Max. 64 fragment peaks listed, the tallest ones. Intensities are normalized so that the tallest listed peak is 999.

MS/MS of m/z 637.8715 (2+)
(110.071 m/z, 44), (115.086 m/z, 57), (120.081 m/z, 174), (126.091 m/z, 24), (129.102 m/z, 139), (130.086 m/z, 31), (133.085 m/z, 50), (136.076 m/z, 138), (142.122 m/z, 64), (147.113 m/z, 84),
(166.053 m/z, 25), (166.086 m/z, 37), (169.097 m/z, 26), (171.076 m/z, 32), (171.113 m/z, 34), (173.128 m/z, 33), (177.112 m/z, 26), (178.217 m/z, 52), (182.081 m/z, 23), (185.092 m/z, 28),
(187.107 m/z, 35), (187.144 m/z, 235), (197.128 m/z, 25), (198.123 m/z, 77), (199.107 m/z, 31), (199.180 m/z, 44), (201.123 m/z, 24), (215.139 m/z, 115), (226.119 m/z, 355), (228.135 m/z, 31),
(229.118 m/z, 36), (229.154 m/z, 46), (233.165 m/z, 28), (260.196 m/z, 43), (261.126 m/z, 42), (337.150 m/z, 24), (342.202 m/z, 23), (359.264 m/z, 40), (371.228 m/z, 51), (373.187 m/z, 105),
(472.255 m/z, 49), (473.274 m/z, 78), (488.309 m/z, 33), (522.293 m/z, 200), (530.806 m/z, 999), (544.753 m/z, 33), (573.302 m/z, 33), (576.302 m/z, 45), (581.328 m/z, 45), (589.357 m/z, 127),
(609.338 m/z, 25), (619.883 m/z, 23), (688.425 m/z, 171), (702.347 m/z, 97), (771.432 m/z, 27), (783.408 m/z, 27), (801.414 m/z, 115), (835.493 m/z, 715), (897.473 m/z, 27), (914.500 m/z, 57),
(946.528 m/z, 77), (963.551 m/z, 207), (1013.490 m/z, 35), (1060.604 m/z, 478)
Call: ITPQFVTEVIK
Confidence in the match: 99%
PTMs: none
Formula: C60H99N13O17
Matched intensity: 79%
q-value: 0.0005
Source protein: Carbamoyl-phosphate synthase [ammonia], mitochondrial (CPS1, P31327)
Organism: Homo sapiens
Neutral mass: 1273.728 Da
Order taken from the database: none
Fragment annotation:
y9 2+	530.806
y7	835.493
y9	1060.604
internal-PQ	226.119
a2	187.144
y8	963.551
y9-NH3 2+	522.293
imm. F	120.081
y6	688.425
y1-H2O	129.102
y5	589.357
b2	215.139
internal-PQF	373.187
internal-PQFVTE	702.347
y1	147.113
y8-H2O 2+	473.274
internal-PQ-CO	198.123
y8-NH3	946.528
internal-PQFV	472.255
y10 2+	581.328
y2	260.196
y3	359.264
internal-EV	229.118
internal-TP-CO	171.113
internal-VT-CO	173.128
y4	488.309
internal-PQFVT	573.302
y1-NH3	130.086
internal-TP	199.107
b2-H2O	197.128
internal-VT	201.123
internal-EVI	342.202

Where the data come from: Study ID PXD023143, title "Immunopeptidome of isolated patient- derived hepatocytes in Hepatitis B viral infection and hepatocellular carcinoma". The sample was sourced from Homo sapiens. Sample conditions: extract: HLA-I bound peptides (immunoprecipitation). Which protease was used? None; the peptides were measured undigested. Precursors were fragmented using HCD; instrument: Orbitrap Fusion Lumos.